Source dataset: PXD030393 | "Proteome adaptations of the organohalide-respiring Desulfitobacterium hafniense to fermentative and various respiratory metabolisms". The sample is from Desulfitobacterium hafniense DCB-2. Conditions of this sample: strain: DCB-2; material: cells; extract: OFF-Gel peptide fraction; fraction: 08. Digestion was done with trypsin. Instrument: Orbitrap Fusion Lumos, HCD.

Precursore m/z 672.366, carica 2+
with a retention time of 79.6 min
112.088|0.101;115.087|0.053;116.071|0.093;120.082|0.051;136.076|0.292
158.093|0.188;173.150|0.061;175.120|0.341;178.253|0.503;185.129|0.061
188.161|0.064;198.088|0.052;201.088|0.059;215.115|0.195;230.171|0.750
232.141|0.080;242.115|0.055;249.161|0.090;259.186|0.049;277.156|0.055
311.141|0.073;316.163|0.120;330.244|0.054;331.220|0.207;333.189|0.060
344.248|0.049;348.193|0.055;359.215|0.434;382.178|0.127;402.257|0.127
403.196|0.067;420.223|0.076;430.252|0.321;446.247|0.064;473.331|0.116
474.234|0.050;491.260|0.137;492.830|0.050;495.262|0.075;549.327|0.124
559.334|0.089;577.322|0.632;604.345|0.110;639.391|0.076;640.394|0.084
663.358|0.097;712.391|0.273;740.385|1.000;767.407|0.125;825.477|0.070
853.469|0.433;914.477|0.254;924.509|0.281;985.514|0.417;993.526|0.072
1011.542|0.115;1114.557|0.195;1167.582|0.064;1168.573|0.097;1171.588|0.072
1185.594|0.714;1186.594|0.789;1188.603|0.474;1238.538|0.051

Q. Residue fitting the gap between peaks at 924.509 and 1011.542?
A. It works out to 87.033, which fits serine (S) (residue mass 87.032).

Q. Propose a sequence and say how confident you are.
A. (tmt)-EAFYIASTGR - very strong, 99%

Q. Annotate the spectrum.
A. y1 175.120, y2 232.141, y3 333.189, y4 420.223, y5 491.260, y6 604.345, y7 767.407, y8 914.477, y9 985.514, b1 359.215, b2 430.252, b3 577.322, b4 740.385, b5 853.469, b6 924.509, b7 1011.542, y1-17 158.093, y2-17 215.115, y3-17 316.163, y4-17 403.196, y5-17 474.234, b7-18 993.526, a1 331.220, a2 402.257, a3 549.327, a4 712.391, a5 825.477, prec-18^2 663.358, internal-IA 185.129, internal-YI-28 249.161, internal-YI 277.156, internal-FY 311.141, internal-YIA 348.193, internal-AFY 382.178, internal-AFYI 495.262, R-17 immonium 112.088, F immonium 120.082, Y immonium 136.076, tag ion 230.171